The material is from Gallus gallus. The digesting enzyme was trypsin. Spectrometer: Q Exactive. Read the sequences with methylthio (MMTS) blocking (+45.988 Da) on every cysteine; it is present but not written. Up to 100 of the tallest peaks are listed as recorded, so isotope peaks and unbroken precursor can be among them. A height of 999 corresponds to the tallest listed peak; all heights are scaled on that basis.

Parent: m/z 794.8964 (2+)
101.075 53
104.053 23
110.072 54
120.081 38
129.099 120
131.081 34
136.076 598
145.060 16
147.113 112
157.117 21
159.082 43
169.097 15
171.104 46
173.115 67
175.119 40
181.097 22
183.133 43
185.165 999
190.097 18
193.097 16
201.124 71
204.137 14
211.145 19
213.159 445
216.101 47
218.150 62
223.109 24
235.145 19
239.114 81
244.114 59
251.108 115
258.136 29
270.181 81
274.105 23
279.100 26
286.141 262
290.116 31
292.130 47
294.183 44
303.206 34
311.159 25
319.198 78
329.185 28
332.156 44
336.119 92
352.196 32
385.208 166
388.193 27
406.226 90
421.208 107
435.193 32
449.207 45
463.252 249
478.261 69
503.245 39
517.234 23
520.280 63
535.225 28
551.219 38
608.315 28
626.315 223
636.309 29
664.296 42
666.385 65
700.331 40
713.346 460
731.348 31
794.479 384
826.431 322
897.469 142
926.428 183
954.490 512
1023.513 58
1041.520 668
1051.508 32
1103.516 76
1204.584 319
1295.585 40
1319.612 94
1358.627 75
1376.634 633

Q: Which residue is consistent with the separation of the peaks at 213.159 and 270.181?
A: Gap 57.022: glycine (G), residue mass 57.021.

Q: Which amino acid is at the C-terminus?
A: K, lysine.

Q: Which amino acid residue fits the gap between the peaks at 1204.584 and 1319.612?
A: The gap is 115.028, which matches aspartate (D), residue mass 115.027.

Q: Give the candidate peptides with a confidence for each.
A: VLGDYSGALSYGSTAK
Assignment confidence: confident, 99%

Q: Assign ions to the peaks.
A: Imm-Y (136.076), int SG (145.060), y1 (147.113), a2 (185.165), y2-NH3 (201.124), b2 (213.159), y2 (218.150), b3 (270.181), int DY (279.100), int LGD (286.141), y3 (319.198), int SGAL (329.185), int GDY (336.119), b4 (385.208), y4 (406.226), int LSYG (421.208), y5 (463.252), y6 (626.315), y7 (713.346), y8 (826.431), y9 (897.469), y10 (954.490), y11-H2O (1023.513), y11 (1041.520), y12 (1204.584), y13 (1319.612), y14-H2O (1358.627), y14 (1376.634)

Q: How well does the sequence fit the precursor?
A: Calculated m/z: 794.8963; error: +0.1 ppm.

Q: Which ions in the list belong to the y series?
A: y1, y2, y3, y4, y5, y6, y7, y8, y9, y10, y11, y12, y13 and y14.

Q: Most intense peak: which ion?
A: The annotation at m/z 185.165 is a2, which stands for the first 2 residues (VL), charge 1+, minus CO.